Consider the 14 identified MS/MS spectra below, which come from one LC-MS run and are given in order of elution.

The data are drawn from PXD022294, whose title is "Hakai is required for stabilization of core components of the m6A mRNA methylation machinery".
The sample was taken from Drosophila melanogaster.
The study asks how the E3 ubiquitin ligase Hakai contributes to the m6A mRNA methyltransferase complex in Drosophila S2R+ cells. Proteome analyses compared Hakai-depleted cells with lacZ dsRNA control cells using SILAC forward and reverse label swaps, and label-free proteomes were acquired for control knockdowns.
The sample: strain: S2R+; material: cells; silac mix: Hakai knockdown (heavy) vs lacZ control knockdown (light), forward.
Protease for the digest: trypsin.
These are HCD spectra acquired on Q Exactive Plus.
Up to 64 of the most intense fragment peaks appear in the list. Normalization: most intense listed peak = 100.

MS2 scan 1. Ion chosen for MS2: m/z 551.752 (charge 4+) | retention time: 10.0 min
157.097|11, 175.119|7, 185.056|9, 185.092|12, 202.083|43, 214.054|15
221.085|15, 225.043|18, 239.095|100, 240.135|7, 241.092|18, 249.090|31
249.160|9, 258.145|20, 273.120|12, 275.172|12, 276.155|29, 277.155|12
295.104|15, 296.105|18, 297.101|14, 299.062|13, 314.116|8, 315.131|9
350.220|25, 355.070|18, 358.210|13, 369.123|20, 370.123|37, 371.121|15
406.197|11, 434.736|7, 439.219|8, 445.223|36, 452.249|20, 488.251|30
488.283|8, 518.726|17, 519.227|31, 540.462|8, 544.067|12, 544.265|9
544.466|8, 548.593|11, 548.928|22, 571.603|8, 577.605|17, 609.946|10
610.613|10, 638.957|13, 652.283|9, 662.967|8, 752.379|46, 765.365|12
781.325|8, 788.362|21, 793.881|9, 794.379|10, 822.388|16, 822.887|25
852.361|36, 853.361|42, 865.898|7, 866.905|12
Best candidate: SNASNSGGGGTGHHDGVSHAAAAGK, good, 90%
Fragment annotation: 185.056 -> b2-NH3, 202.083 -> b2, 258.145 -> y3-NH3, 273.120 -> b3, 275.172 -> y3, 434.736 -> y10^2, 488.283 -> y6, 548.593 -> y19^3, 577.605 -> y20^3, 765.365 -> y17^2, 781.325 -> b18-H2O^2, 793.881 -> y18^2, 794.379 -> y18^2 13C, 822.388 -> y19^2, 822.887 -> y19^2 13C, 865.898 -> y20^2

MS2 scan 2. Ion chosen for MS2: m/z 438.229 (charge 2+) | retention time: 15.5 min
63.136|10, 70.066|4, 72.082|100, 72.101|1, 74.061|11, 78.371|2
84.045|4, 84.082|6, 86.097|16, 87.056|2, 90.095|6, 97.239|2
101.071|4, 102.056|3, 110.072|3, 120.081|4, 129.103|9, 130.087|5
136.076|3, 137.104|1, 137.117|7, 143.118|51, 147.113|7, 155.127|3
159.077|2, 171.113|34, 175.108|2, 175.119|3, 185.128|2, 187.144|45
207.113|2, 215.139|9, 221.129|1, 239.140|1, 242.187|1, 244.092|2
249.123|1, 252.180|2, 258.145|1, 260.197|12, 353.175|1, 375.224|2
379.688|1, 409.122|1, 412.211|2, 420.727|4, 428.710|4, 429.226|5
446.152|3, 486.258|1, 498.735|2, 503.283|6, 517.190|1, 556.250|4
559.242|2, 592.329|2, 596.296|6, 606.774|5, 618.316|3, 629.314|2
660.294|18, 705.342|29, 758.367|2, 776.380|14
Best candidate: VASDQDLK, firm, 99%
Fragment annotation: 72.082 -> immonium V, 84.045 -> immonium Q-NH3, 84.082 -> immonium K-NH3, 86.097 -> immonium L/I, 101.071 -> immonium Q, 129.103 -> y1-H2O, 130.087 -> y1-NH3, 143.118 -> a2, 147.113 -> y1, 159.077 -> int. AS, 171.113 -> b2, 242.187 -> y2-H2O, 244.092 -> int. DQ, 258.145 -> b3, 260.197 -> y2, 353.175 -> y6^2, 375.224 -> y3, 379.688 -> y7-H2O^2, 429.226 -> precursor-H2O^2, 446.152 -> int. SDQD, 486.258 -> y4-NH3, 503.283 -> y4, 618.316 -> y5, 705.342 -> y6, 758.367 -> y7-H2O, 776.380 -> y7

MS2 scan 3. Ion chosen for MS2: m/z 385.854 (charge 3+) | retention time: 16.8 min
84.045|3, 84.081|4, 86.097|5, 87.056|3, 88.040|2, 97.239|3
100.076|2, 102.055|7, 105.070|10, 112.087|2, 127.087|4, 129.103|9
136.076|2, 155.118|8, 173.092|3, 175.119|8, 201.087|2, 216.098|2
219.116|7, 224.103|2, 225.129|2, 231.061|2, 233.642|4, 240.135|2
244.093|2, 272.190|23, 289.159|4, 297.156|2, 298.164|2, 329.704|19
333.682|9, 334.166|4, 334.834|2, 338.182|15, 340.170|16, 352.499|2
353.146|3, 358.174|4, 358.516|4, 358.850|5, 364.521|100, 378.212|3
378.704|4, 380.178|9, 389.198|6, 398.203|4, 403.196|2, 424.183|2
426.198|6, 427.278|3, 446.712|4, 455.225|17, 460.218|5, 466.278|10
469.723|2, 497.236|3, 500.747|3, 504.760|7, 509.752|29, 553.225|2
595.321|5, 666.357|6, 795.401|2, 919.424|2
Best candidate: M[Oxidation]VNEAEKYR, firm, 99%
Fragment annotation: 84.045 -> immonium E-H2O, 84.081 -> immonium K-NH3, 87.056 -> immonium N, 102.055 -> immonium E, 112.087 -> immonium R-NH3, 136.076 -> immonium Y, 175.119 -> y1, 219.116 -> a2, 225.129 -> y3-NH3^2, 233.642 -> y3^2, 289.159 -> y4-H2O^2, 297.156 -> b3-CH4SO, 298.164 -> y4^2, 333.682 -> y5^2, 338.182 -> y2, 364.521 -> precursor-CH4SO^3, 380.178 -> precursor-NH3^3, 389.198 -> y6-H2O^2, 398.203 -> y6^2, 426.198 -> b4-CH4SO, 446.712 -> y7-NH3^2, 455.225 -> y7^2, 466.278 -> y3, 497.236 -> b5-CH4SO, 504.760 -> y8^2, 595.321 -> y4, 666.357 -> y5, 795.401 -> y6

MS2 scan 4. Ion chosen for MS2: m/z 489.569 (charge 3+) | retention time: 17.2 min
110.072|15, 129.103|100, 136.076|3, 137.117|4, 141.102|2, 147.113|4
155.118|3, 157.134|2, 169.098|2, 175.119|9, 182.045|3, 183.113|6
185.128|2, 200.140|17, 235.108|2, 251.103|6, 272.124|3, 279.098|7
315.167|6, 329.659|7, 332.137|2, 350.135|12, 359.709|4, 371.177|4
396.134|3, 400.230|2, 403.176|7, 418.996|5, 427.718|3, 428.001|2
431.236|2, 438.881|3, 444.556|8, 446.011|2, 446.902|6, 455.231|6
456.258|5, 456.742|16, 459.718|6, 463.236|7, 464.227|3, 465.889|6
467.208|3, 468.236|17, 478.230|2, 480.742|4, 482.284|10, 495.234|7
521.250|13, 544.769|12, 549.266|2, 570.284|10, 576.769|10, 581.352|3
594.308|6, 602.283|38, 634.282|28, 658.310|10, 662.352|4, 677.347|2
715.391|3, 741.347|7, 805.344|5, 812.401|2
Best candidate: AKDYAIM[Oxidation]HGAAM[Oxidation]R, firm, 99%
Fragment annotation: 110.072 -> immonium H, 136.076 -> immonium Y, 175.119 -> y1, 183.113 -> b2-NH3, 200.140 -> b2, 315.167 -> b3, 329.659 -> y6^2, 350.135 -> int. DYA, 371.177 -> y7-CH4SO^2, 400.230 -> y4-CH4SO, 403.176 -> y7^2, 427.718 -> y8-CH4SO^2, 459.718 -> y8^2, 463.236 -> y9-CH4SO^2, 464.227 -> y4, 465.889 -> y12^3, 468.236 -> precursor-CH4SO^3, 478.230 -> b4, 495.234 -> y9^2, 521.250 -> y5, 544.769 -> y10-CH4SO^2, 549.266 -> b5, 576.769 -> y10^2, 594.308 -> y6-CH4SO, 602.283 -> y11-CH4SO^2, 634.282 -> y11^2, 658.310 -> y6, 662.352 -> b6, 741.347 -> y7-CH4SO, 805.344 -> y7

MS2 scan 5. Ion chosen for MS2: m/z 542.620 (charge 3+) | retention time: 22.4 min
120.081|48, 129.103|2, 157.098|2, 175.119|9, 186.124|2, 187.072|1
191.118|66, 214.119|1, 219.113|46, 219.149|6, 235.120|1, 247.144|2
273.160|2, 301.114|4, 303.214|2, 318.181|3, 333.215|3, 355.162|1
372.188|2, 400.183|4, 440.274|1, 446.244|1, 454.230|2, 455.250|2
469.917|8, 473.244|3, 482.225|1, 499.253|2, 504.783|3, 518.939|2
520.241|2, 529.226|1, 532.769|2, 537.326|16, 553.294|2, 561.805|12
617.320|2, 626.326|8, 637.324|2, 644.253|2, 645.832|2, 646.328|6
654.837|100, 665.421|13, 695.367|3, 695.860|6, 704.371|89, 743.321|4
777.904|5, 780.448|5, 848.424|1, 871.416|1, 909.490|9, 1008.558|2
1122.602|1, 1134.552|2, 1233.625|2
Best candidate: AFVGENVEDKPHKR, firm, 99%
Fragment annotation: 120.081 -> immonium F, 129.103 -> int. VG-CO, 157.098 -> int. VG, 175.119 -> y1, 186.124 -> int. NV-CO, 187.072 -> int. GE, 191.118 -> a2, 214.119 -> int. NV, 219.113 -> b2, 219.149 -> int. FV-CO, 235.120 -> int. PH, 247.144 -> int. FV, 301.114 -> int. GEN, 303.214 -> y2, 318.181 -> b3, 333.215 -> y5^2, 400.183 -> int. VGEN, 440.274 -> y3, 446.244 -> y7-H2O^2, 455.250 -> y7^2, 469.917 -> y12^3, 504.783 -> y8^2, 518.939 -> y13^3, 537.326 -> y4, 553.294 -> y9-NH3^2, 561.805 -> y9^2, 617.320 -> y10-H2O^2, 626.326 -> y10^2, 645.832 -> y11-H2O^2, 646.328 -> y11-NH3^2, 654.837 -> y11^2, 665.421 -> y5, 695.367 -> y12-H2O^2, 695.860 -> y12-NH3^2, 704.371 -> y12^2, 777.904 -> y13^2, 780.448 -> y6, 909.490 -> y7, 1008.558 -> y8, 1122.602 -> y9, 1233.625 -> y10-H2O

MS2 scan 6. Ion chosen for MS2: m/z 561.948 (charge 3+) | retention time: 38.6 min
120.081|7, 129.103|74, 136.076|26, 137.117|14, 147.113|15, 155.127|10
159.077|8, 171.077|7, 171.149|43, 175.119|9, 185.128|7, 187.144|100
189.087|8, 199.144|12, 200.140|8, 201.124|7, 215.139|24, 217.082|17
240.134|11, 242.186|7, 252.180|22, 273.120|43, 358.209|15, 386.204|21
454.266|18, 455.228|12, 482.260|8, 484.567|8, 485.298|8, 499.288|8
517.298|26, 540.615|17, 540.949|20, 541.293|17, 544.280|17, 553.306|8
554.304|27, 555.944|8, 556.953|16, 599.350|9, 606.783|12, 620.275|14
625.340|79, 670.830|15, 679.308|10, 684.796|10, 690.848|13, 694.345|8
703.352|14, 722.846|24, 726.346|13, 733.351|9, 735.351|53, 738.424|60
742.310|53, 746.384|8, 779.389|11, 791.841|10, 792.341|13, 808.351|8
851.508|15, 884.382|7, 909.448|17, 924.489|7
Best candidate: TIEKFEKEAQEM[Oxidation]GK, good, 90%
Fragment annotation: 120.081 -> immonium F, 129.103 -> y1-H2O, 147.113 -> y1, 187.144 -> a2, 215.139 -> b2, 454.266 -> b4-H2O, 540.615 -> precursor-CH4SO^3, 540.949 -> precursor-CH4SO^3 13C, 555.944 -> precursor-H2O^3, 606.783 -> y10^2, 670.830 -> y11^2, 679.308 -> y6, 703.352 -> y12-CH4SO^2, 726.346 -> y12-H2O^2, 735.351 -> y12^2, 808.351 -> y7

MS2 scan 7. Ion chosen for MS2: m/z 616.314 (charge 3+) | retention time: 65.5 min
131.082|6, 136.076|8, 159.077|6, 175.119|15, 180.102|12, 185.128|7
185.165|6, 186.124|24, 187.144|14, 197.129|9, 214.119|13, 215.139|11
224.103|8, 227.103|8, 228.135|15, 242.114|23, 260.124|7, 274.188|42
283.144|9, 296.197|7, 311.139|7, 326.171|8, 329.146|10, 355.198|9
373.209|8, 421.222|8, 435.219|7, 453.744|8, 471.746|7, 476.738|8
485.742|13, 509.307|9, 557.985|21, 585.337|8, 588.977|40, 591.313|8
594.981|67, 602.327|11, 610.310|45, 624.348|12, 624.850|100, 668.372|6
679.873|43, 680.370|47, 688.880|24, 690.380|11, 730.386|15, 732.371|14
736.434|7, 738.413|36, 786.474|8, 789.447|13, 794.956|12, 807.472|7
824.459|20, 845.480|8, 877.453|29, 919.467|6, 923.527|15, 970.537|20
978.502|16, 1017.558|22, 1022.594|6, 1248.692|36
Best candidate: RLESVM[Oxidation]HTFQNAIER, firm, 99%
Fragment annotation: 175.119 -> y1, 435.219 -> b7^2, 476.738 -> b8-H2O^2, 485.742 -> b8^2, 585.337 -> b5, 594.981 -> precursor-CH4SO^3, 602.327 -> y5, 610.310 -> precursor-H2O^3, 668.372 -> b6-CH4SO, 730.386 -> y6, 732.371 -> b6, 877.453 -> y7, 978.502 -> y8

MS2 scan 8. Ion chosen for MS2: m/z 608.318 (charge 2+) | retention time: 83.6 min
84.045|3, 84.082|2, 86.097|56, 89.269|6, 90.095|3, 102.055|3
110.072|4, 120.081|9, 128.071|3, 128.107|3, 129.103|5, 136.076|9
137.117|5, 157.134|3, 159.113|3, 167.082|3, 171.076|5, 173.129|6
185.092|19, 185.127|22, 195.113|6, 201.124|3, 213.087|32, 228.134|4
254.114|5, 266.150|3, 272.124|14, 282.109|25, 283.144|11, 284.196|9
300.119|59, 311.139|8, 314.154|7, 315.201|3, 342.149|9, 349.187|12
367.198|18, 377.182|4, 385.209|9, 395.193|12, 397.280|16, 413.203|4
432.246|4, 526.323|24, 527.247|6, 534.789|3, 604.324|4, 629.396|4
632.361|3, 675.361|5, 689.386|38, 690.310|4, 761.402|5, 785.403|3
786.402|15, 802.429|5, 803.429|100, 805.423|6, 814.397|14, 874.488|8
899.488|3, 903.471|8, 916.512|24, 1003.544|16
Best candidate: LC[Nethylmaleimide]IEVTPTSK, good, 90%
Fragment annotation: 84.045 -> immonium E-H2O, 84.082 -> immonium K-NH3, 86.097 -> immonium L/I, 102.055 -> immonium E, 129.103 -> y1-H2O, 314.154 -> a2, 342.149 -> b2, 432.246 -> y4, 632.361 -> y6, 761.402 -> y7, 874.488 -> y8

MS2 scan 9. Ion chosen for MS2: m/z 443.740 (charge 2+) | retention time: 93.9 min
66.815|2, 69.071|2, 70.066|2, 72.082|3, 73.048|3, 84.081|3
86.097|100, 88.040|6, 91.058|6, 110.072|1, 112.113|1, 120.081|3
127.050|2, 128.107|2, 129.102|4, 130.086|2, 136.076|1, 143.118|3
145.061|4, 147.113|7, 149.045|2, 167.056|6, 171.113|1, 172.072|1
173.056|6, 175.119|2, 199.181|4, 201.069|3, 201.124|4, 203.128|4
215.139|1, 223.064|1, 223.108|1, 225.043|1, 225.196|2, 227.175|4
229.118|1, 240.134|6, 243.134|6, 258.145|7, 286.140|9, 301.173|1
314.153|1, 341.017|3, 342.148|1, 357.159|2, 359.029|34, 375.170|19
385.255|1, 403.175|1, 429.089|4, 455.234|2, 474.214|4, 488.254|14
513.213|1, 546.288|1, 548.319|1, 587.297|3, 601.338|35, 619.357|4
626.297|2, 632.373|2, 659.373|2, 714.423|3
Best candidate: DGILLC[Nethylmaleimide]K, firm, 99%
Fragment annotation: 84.081 -> immonium K-NH3, 86.097 -> immonium L/I, 88.040 -> a1, 129.102 -> y1-H2O, 130.086 -> y1-NH3, 143.118 -> int. GI-CO, 145.061 -> a2, 147.113 -> y1, 171.113 -> int. GI, 173.056 -> b2, 199.181 -> int. IL-CO, 227.175 -> int. IL, 258.145 -> a3, 286.140 -> b3, 301.173 -> y4^2, 314.153 -> int. LC[Nethylmaleimide]-CO, 342.148 -> int. LC[Nethylmaleimide], 357.159 -> y2-H2O, 375.170 -> y2, 455.234 -> int. LLC[Nethylmaleimide], 488.254 -> y3, 601.338 -> y4, 714.423 -> y5

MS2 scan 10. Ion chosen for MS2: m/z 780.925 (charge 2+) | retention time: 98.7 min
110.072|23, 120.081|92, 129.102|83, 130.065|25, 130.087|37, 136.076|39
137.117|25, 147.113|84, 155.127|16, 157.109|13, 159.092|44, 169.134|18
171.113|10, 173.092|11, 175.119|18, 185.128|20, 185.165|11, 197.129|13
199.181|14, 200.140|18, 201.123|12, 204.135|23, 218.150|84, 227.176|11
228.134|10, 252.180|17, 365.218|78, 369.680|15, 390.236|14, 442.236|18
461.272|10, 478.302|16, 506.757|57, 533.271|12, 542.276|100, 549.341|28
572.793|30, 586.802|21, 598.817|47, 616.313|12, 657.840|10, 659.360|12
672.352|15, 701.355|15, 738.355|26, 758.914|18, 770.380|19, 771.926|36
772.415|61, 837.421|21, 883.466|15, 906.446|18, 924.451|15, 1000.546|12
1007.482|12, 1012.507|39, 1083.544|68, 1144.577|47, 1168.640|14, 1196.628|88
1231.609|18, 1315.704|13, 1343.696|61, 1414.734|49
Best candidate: RTPSQAELEALFAK, firm, 99%
Fragment annotation: 120.081 -> immonium F, 129.102 -> y1-H2O, 130.087 -> y1-NH3, 147.113 -> y1, 185.128 -> int. AL, 200.140 -> y2-H2O, 201.123 -> y2-NH3, 218.150 -> y2, 365.218 -> y3, 461.272 -> y4-NH3, 478.302 -> y4, 506.757 -> b9^2, 533.271 -> b10-H2O^2, 542.276 -> b10^2, 549.341 -> y5, 598.817 -> b11^2, 672.352 -> b12^2, 770.380 -> b7, 772.415 -> precursor-NH3^2, 883.466 -> b8, 1012.507 -> b9, 1083.544 -> b10, 1168.640 -> a11, 1196.628 -> b11, 1315.704 -> a12, 1343.696 -> b12, 1414.734 -> b13

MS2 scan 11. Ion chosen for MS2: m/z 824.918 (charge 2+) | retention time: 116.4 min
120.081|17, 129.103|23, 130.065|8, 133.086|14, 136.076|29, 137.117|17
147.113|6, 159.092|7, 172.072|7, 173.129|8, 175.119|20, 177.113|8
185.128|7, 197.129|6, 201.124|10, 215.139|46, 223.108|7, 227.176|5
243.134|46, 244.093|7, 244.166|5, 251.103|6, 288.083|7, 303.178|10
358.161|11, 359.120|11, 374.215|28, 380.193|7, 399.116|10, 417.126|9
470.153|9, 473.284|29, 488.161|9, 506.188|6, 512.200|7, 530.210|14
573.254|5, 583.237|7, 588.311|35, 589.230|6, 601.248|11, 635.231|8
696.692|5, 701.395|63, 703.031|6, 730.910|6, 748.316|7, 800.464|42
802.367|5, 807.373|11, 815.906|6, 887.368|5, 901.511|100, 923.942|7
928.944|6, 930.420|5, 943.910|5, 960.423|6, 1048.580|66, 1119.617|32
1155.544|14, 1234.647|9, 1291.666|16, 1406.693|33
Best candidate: IEDGDAFTVLDVAQR, firm, 99%
Fragment annotation: 120.081 -> immonium F, 173.129 -> int. TV-CO, 175.119 -> y1, 201.124 -> int. TV, 215.139 -> a2, 243.134 -> b2, 244.093 -> int. GDA, 288.083 -> int. DGD, 303.178 -> y2, 358.161 -> b3, 359.120 -> int. DGDA, 374.215 -> y3, 417.126 -> int. EDGD, 473.284 -> y4, 512.200 -> b5-H2O, 530.210 -> b5, 573.254 -> a6, 583.237 -> b6-H2O, 588.311 -> y5, 601.248 -> b6, 701.395 -> y6, 748.316 -> b7, 800.464 -> y7, 815.906 -> precursor-H2O^2, 901.511 -> y8, 930.420 -> b9-H2O, 1048.580 -> y9, 1119.617 -> y10, 1234.647 -> y11, 1291.666 -> y12, 1406.693 -> y13

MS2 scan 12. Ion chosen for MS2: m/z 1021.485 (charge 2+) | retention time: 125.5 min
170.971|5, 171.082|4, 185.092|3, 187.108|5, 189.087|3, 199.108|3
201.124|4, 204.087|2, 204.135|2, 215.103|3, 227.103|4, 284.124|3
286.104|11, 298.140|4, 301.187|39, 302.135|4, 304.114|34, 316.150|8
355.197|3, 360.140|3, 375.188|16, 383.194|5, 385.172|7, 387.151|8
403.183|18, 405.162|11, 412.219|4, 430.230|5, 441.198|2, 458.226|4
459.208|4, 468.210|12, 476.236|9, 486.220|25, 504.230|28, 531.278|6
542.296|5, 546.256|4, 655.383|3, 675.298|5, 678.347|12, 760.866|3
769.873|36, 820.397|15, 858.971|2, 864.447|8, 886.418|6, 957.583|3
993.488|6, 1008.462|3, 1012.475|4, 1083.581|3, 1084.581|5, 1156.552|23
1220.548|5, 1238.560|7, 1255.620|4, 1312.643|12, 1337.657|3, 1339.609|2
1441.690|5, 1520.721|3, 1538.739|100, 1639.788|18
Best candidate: TSDVTPEGVYESVFTEPGK, firm, 99%
Fragment annotation: 187.108 -> y2-NH3, 189.087 -> b2, 199.108 -> int. TP, 201.124 -> int. VT, 204.135 -> y2, 215.103 -> int. DV, 227.103 -> int. PE, 284.124 -> int. PEG, 286.104 -> b3-H2O, 298.140 -> int. DVT-H2O, 301.187 -> y3, 302.135 -> int. SDV, 304.114 -> b3, 316.150 -> int. DVT, 375.188 -> a4, 383.194 -> int. PEGV, 385.172 -> b4-H2O, 403.183 -> b4, 412.219 -> y4-H2O, 430.230 -> y4, 476.236 -> a5, 486.220 -> b5-H2O, 504.230 -> b5, 531.278 -> y5, 546.256 -> int. PEGVY, 675.298 -> int. PEGVYE, 678.347 -> y6, 760.866 -> y14-H2O^2, 769.873 -> y14^2, 820.397 -> y15^2, 864.447 -> y8, 886.418 -> b9, 993.488 -> y9, 1012.475 -> precursor-H2O^2, 1156.552 -> y10, 1255.620 -> y11, 1312.643 -> y12, 1441.690 -> y13, 1520.721 -> y14-H2O, 1538.739 -> y14, 1639.788 -> y15

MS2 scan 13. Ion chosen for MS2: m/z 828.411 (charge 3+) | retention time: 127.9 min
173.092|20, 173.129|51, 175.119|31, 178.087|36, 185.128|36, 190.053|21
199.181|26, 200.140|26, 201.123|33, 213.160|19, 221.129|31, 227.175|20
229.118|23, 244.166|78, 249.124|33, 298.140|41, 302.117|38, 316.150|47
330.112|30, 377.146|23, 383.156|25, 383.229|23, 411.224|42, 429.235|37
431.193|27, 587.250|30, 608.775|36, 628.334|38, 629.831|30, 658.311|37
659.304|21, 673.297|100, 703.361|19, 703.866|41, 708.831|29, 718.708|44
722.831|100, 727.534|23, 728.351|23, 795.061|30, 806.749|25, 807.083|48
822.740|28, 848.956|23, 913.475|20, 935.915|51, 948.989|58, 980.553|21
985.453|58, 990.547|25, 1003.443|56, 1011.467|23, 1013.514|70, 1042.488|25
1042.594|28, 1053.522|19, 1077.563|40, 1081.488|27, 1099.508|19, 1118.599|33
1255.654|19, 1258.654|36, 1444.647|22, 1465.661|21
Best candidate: TC[Nethylmaleimide]KEAEAALWHQNLFNDLVR, firm, 99%
Fragment annotation: 175.119 -> y1, 302.117 -> a2, 330.112 -> b2, 377.146 -> int. FND, 587.250 -> b4, 628.334 -> y10^2, 718.708 -> y18^3, 822.740 -> precursor-NH3^3, 848.956 -> y14^2, 913.475 -> y15^2, 948.989 -> y16^2, 990.547 -> y8, 1013.514 -> y17^2, 1042.488 -> b9, 1077.563 -> y18^2, 1118.599 -> y9, 1255.654 -> y10

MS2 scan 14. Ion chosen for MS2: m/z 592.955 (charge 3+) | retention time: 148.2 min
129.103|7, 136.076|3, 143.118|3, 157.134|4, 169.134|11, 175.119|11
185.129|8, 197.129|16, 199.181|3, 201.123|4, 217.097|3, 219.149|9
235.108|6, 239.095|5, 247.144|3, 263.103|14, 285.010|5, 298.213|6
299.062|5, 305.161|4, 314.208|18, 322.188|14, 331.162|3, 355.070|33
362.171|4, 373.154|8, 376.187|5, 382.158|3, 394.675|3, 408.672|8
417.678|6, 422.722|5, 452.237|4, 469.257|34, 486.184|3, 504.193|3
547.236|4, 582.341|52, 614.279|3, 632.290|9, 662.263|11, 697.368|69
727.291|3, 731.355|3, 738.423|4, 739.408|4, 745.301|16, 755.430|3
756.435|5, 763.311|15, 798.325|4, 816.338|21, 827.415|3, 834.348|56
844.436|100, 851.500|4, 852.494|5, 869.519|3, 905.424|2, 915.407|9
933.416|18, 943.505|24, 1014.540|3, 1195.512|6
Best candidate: SDKTDDTAVFDLFFR, firm, 99%
Fragment annotation: 175.119 -> y1, 219.149 -> int. VF-CO, 235.108 -> int. FD-CO, 247.144 -> int. VF, 263.103 -> int. FD, 305.161 -> y2-NH3, 322.188 -> y2, 331.162 -> b3, 362.171 -> int. VFD, 373.154 -> b7-H2O^2, 376.187 -> int. FDL, 382.158 -> b7^2, 408.672 -> b8-H2O^2, 417.678 -> b8^2, 422.722 -> y6^2, 469.257 -> y3, 547.236 -> b5, 582.341 -> y4, 662.263 -> b6, 697.368 -> y5, 745.301 -> b7-H2O, 763.311 -> b7, 816.338 -> b8-H2O, 827.415 -> y6-NH3, 834.348 -> b8, 844.436 -> y6, 905.424 -> a9, 915.407 -> b9-H2O, 933.416 -> b9, 943.505 -> y7, 1014.540 -> y8, 1195.512 -> b11